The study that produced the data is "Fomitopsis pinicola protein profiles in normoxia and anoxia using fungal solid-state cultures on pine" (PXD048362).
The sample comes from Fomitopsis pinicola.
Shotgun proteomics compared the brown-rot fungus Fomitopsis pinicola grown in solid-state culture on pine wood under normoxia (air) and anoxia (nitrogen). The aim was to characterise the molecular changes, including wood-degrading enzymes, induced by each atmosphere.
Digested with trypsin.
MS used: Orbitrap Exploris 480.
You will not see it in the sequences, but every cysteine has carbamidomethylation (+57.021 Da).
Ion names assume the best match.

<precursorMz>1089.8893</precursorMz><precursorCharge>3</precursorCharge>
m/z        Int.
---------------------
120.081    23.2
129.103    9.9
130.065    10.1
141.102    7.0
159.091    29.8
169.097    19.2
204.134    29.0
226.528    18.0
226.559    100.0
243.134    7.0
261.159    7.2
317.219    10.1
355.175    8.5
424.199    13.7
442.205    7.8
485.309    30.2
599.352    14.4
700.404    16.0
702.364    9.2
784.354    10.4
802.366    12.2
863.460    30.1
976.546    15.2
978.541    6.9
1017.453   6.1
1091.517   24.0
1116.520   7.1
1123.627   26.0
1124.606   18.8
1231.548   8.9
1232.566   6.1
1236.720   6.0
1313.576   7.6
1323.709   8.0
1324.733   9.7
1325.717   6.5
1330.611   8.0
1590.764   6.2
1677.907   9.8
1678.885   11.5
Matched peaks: 204.134 y2, 317.219 y3, 485.309 y5, 599.352 y6, 700.404 y7, 863.460 y8, 976.546 y9, 1123.627 y10, 1236.720 y11, 1677.907 y15, 243.134 b2, 802.366 b8, 1017.453 b10, 1116.520 b11, 1231.548 b12, 1330.611 b13, 1590.764 b15, 129.103 y1-H2O, 784.354 b8-H2O, 1313.576 b13-NH3, 141.102 internal PA-CO, 169.097 internal PA, 261.159 internal IF, 355.175 internal PAW, 702.364 internal PAWSIF, 120.081 F immonium, 159.091 W immonium
Peptide: EISSDGNVNTVDVIFPAWSIFLYTNPAIGK - 0.99
Mods: none | Calculated monoisotopic mass: 3266.6499 Da | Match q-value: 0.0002 | Protein: DUF1793-domain-containing protein (FOMPIDRAFT_1054860, S8EYX6) | Residues: 382-411 | Observed mass: 3266.646 Da | Residues the ladder does not order: E1-I2, S3-V8, N9-T10, I14-F15, P16-S19, P26-A27, G29-K30